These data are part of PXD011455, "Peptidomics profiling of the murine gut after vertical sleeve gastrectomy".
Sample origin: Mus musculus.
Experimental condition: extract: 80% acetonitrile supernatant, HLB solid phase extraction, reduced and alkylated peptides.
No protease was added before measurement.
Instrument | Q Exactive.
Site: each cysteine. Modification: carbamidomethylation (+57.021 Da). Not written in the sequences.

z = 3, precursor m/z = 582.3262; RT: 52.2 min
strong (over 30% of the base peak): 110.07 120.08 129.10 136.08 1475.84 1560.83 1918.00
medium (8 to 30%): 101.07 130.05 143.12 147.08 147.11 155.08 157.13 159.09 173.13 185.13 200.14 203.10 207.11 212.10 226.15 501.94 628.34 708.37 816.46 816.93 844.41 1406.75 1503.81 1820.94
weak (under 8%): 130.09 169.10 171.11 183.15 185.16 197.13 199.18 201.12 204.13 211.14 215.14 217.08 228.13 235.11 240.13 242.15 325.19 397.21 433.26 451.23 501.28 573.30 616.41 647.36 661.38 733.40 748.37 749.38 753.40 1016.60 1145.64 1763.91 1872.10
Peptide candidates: {"LAGPNFETVAESRLLK": "99%"}
Calculated monoisotopic mass: 1743.9519 Da
Matched intensity: 37%
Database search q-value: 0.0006
Observed mass: 1743.957 Da
Residues the ladder does not order: L1-A2, N5-F6, T8-E11, S12-L15
Peak labels: 120.08 (imm. F); 129.10 (y1-H2O); 130.09 (y1-NH3); 147.11 (y1); 157.13 (a2); 185.13 (b2); 242.15 (b3); 501.94 (y13^3+); 616.41 (y5); 1016.60 (y9); 1145.64 (y10); 1406.75 (y12); 1503.81 (y13); 1560.83 (y14)